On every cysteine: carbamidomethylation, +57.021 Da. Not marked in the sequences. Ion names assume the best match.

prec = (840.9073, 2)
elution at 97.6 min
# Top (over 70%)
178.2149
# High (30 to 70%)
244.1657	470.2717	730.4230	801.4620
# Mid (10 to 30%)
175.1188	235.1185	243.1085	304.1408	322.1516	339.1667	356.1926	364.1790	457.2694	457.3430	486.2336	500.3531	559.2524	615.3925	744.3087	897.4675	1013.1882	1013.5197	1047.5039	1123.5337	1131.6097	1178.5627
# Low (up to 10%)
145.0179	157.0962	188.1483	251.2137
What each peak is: 244.1657 is y2; 1047.5039 is y9; 339.1667 is b3-NH3; 1178.5627 is y10; 356.1926 is b3; 243.1085 is b2; 457.2694 is y4; 486.2336 is b4-NH3
Leading candidate: QNLFMGEEQFNVPK (prob. 90%)
Modifications: none | Formula: C75H113N19O23S | Calculated monoisotopic mass: 1679.7977 Da | Intensity explained: 26% | Backbone bonds with an ion: 6 of 13

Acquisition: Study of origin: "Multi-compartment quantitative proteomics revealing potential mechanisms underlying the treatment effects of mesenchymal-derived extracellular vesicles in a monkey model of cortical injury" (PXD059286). Sampled organism(s): Macaca mulatta. Sample details: material: depleted plasma; health: cortical injury of primary motor cortex; time: 14 days after injury (before second infusion). The peptides come from proteins digested with trypsin. Fragmentation by HCD; spectra measured on Orbitrap Fusion Lumos.